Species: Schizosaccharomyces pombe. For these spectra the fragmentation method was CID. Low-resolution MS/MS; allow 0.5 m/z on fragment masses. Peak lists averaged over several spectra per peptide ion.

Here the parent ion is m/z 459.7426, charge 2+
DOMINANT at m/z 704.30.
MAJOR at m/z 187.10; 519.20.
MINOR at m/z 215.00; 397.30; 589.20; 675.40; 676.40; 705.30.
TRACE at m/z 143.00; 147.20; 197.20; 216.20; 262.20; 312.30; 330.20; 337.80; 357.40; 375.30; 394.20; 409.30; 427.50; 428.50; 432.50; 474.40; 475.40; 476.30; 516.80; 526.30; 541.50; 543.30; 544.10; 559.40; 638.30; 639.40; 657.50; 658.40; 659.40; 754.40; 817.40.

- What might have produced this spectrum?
  TLDDVLDK
Probability: 0.99
Alternatives: -

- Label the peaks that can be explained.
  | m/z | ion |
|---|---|
| 375.30 | y3+ |
| 474.40 | y4+ |
| 589.20 | y5+ |
| 704.30 | y6+ |
| 817.40 | y7+ |
| 215.00 | b2+ |
| 657.50 | b6+ |
| 197.20 | b2-H2O+ |
| 187.10 | a2+ |
| 658.40 | b6+ M+1 |
| 705.30 | y6+ M+1 |

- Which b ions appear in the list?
  b2 and b6.

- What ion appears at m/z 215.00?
  The ion b2+ gives the peak at m/z 215.00; it corresponds to the first 2 residues (TL), charge 1+.

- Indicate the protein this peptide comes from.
  Nucleolar protein 16 (nop16, Q9Y7Z1), residues 119 to 126.